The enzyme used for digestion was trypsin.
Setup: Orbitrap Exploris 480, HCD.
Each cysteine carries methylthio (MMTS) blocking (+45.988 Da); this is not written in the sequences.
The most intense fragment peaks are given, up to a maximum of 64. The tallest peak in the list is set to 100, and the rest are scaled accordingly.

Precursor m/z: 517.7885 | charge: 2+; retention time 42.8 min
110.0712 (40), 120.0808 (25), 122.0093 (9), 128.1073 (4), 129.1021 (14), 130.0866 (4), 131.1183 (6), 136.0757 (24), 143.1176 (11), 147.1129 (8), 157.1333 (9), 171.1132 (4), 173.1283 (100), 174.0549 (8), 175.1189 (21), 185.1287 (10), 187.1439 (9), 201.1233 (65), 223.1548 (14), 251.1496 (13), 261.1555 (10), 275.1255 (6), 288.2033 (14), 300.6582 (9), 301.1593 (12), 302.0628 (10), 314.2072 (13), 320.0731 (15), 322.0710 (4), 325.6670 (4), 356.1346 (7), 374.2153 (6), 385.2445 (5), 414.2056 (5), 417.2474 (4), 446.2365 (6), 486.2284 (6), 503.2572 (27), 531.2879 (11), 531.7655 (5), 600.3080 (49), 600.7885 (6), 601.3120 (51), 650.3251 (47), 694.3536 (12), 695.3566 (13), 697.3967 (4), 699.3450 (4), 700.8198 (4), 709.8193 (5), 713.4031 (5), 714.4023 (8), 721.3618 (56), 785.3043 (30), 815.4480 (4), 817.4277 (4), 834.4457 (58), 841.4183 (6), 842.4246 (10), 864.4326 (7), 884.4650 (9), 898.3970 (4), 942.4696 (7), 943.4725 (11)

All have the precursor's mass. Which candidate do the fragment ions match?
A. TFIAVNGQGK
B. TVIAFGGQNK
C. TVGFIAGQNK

Answer: B (TVIAFGGQNK). Matched b and y ions: 2 for A, 11 for B and 5 for C.

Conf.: confident
Matched peaks:
Imm-F 120.0808
y1-18 129.1021
y1-17 130.0866
y1 147.1129
IA-28 internal 157.1333
a2 173.1283
IA internal 185.1287
b2 201.1233
y2 261.1555
b3 314.2072
y6^2 325.6670
b4 385.2445
y4 446.2365
y5-17 486.2284
y5 503.2572
y6 650.3251
y7 721.3618
y8-17 817.4277
y8 834.4457